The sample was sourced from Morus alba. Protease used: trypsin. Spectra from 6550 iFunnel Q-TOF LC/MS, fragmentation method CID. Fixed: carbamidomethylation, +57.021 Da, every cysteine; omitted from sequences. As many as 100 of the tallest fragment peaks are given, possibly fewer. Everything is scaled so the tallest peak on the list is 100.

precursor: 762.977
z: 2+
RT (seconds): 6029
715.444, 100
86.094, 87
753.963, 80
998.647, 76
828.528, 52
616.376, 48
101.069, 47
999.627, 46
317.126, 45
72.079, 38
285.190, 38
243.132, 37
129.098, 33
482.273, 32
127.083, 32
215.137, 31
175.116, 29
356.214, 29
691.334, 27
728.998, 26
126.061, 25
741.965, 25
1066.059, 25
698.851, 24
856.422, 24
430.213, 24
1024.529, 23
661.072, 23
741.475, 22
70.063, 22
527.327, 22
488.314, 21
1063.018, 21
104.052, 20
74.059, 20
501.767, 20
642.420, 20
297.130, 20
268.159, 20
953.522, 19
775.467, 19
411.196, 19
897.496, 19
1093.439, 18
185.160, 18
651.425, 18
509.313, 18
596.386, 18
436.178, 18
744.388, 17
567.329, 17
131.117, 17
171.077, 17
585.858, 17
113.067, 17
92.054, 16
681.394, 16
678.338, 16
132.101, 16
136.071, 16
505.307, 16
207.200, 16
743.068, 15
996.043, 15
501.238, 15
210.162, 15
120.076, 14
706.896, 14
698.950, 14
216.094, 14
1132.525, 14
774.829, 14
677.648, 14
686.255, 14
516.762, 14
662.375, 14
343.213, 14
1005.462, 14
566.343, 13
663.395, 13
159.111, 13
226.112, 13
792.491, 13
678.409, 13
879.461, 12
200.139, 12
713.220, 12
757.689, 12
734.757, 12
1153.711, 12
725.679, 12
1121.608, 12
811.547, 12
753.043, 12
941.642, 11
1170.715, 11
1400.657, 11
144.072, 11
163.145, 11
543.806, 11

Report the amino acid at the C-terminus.
The residue is arginine (R).

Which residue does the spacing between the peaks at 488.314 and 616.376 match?
The gap amounts to 128.062; the matching residue is glutamine (Q) at residue mass 128.059.

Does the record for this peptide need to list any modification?
Yes, the following: carbamylation on K4.

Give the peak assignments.
175.116 y1 | 488.314 y4 | 616.376 y5 | 715.444 y6 | 828.528 y7 | 998.647 y9 | 243.132 b2 | 356.214 b3 | 527.327 b4 | 509.313 b4-H2O | 792.491 b7-H2O | 215.137 a2 | 753.963 p-H2O 2+ | 72.079 Imm-V | 86.094 Imm-L/I

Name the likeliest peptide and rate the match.
ELLK(carb)GLIVQSLLR
How sure: 0.90
Alternative assignments: none

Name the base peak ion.
m/z 715.444, ion y6, the last 6 residues (VQSLLR), charge 1+.

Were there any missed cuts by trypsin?
Count: 0.

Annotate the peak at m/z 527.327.
The peak at m/z 527.327 is the ion b4, which here means the first 4 residues (ELLK), charge 1+.